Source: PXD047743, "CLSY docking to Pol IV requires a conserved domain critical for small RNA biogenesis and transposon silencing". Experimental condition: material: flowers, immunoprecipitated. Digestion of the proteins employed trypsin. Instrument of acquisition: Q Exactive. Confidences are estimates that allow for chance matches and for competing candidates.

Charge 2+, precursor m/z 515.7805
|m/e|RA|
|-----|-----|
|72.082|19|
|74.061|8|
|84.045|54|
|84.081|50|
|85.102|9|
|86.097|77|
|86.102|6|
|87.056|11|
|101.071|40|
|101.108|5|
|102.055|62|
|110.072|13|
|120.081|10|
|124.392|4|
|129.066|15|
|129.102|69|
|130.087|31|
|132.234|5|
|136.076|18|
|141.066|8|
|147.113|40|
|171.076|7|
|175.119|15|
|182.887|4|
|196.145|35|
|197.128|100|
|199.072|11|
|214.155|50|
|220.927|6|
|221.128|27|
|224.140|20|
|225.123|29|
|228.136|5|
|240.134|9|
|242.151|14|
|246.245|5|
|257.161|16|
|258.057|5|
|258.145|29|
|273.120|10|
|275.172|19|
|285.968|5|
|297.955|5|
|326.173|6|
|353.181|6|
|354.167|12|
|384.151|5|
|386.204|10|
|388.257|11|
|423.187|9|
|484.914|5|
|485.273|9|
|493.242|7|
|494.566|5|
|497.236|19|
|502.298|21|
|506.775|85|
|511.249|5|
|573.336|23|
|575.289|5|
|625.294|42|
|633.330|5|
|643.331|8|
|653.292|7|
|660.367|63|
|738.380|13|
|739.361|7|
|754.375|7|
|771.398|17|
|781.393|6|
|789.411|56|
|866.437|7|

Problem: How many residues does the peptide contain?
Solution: Residues: 9.

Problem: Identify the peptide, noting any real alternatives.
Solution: QLESANLQK
Match confidence: near certain

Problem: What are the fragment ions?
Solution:
  506.775 prec-H2O^2
  86.097 immonium L/I
  129.102 y1-H2O
  660.367 y6
  102.055 immonium E
  789.411 y7
  84.045 immonium E-H2O
  214.155 a2
  84.081 immonium K-NH3
  625.294 b6-H2O
  101.071 a1
  147.113 y1
  130.087 y1-NH3
  225.123 b2-NH3
  258.145 y2-NH3
  573.336 y5
  502.298 y4
  224.140 b2-H2O
  275.172 y2
  771.398 y7-H2O
  257.161 y2-H2O
  242.151 b2
  738.380 b7-H2O
  354.167 b3-NH3
  388.257 y3
  87.056 immonium N
  273.120 int(SAN)
  386.204 y7-H2O^2
  485.273 y4-NH3
  866.437 b8-H2O
  739.361 b7-NH3
  353.181 b3-H2O
  228.136 int(NL)
  511.249 b5-H2O
  101.108 immonium K

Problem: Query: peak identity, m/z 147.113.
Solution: The peak at m/z 147.113 belongs to y1, i.e. the last residue (K), charge 1+.

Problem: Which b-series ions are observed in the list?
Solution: b2.

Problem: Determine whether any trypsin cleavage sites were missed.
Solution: No missed sites.

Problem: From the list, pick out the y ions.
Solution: y1, y2, y3, y4, y5, y6 and y7.